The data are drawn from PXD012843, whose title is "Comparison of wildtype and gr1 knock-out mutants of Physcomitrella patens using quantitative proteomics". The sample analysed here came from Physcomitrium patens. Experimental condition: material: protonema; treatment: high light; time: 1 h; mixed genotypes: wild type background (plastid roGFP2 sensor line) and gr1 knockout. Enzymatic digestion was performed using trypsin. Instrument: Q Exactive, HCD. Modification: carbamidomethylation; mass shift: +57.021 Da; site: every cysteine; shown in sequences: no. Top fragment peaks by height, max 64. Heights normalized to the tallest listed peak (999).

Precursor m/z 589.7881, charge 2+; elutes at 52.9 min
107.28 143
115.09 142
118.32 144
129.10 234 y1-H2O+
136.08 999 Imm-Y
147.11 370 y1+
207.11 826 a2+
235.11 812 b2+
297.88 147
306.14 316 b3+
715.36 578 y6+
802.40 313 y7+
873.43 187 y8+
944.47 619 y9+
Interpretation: YAAASPVDQEK, probability 0.99
Formula: C51H79N13O19 | Intensity explained: 90% | Order not shown by the fragments: Y1-A2, P6-E10